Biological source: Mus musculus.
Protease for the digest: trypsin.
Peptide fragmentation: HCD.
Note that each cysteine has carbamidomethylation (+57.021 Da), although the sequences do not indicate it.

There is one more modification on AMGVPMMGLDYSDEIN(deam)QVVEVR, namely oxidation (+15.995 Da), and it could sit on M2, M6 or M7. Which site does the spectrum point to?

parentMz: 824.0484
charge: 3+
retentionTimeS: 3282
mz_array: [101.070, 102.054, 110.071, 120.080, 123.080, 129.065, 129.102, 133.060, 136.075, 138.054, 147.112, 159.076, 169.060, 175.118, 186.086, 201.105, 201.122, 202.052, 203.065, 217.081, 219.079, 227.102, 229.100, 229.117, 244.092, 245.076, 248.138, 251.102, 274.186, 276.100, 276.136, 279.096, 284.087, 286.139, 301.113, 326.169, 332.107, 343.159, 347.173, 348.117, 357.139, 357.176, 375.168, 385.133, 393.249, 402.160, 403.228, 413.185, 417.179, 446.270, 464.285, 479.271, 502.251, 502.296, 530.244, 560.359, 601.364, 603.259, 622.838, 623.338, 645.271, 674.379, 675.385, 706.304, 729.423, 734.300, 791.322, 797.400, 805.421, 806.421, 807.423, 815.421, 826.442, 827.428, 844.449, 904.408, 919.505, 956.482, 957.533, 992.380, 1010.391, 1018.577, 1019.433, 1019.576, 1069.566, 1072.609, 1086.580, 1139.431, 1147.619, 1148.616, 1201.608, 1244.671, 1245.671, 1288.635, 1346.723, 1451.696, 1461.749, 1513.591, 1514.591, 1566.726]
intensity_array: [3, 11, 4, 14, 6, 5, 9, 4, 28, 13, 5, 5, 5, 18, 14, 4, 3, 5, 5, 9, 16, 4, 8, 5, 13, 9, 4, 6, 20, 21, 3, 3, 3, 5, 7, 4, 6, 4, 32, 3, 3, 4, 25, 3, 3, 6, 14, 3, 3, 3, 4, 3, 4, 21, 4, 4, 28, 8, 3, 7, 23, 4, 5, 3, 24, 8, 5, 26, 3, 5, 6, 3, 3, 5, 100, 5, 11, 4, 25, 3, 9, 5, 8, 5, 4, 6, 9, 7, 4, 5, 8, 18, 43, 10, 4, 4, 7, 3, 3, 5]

The modification is located at M2, i.e. AM(ox)GVPMMGLDYSDEIN(deam)QVVEVR. With the modification on M2 there is a fit to b2 at 219.079, b3 at 276.100 and b4 at 375.168; with it on M6 there is not. The signal assigned to b2 at 219.079, b3 at 276.100 and b4 at 375.168 is compatible with M2 and not with M7.

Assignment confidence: 0.99
What each peak is: 101.07 -> immonium Q, 102.05 -> immonium E, 136.08 -> immonium Y, 175.12 -> y1, 201.11 -> internal PM-CO, 201.12 -> internal LD-CO, 203.07 -> internal SD, 217.08 -> internal DE-CO, 219.08 -> b2, 229.10 -> internal PM, 229.12 -> internal LD, 244.09 -> internal N(deam)Q, 245.08 -> internal DE, 251.10 -> internal YS, 274.19 -> y2, 276.10 -> b3, 279.10 -> internal DY, 286.14 -> internal GLD, 332.11 -> internal SDE, 343.16 -> internal N(deam)QV, 347.17 -> a4, 357.18 -> internal IN(deam)Q, 375.17 -> b4, 403.23 -> y3, 417.18 -> internal MGLD, 479.27 -> y8^2, 502.30 -> y4, 530.24 -> internal PMMGL, 601.36 -> y5, 603.26 -> b6, 645.27 -> internal PMMGLD, 706.30 -> a7, 729.42 -> y6, 734.30 -> b7, 791.32 -> b8, 826.44 -> y7-H2O, 827.43 -> y7-NH3, 844.45 -> y7, 904.41 -> b9, 957.53 -> y8, 1019.43 -> b10, 1086.58 -> y9, 1201.61 -> y10, 1288.64 -> y11, 1451.70 -> y12, 1513.59 -> b14, 1514.59 -> b14 isotope, 1566.73 -> y13